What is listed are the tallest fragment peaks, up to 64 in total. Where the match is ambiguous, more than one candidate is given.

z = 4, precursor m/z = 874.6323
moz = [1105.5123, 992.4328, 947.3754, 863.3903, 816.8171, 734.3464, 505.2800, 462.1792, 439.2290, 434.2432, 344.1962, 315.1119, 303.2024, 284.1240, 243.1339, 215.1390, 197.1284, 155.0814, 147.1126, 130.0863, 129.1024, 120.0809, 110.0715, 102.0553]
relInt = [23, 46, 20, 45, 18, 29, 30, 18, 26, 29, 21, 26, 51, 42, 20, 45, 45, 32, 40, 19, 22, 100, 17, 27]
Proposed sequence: ITFPGC(+57.02)FTNSC(+57.02)C(+57.02)SHPLNNPGELEENDAMGVK
Probability correct: 90%
Molecular formula: C146H223N41O51S4
Cleavages seen: 9 of 30
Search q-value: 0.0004
Neutral mass: 3494.500 Da
Residues the ladder does not order: I1-T2, F3-E21, N25-D26, G29-V30
Ions assigned: 147.1126 = y1 | 303.2024 = y3 | 434.2432 = y4 | 505.2800 = y5 | 734.3464 = y7 | 863.3903 = y8 | 992.4328 = y9 | 1105.5123 = y10 | 215.1390 = b2 | 129.1024 = y1-H2O | 130.0863 = y1-NH3 | 197.1284 = b2-H2O | 344.1962 = b3-H2O | 155.0814 = int(PG) | 243.1339 = int(EL) | 284.1240 = int(PGE) | 315.1119 = int(PGC(+57.02)) | 439.2290 = int(PLNN) | 462.1792 = int(FPGC(+57.02)) | 102.0553 = immonium E | 110.0715 = immonium H | 120.0809 = immonium F

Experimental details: Sample organism: Rattus norvegicus. Protease used: trypsin.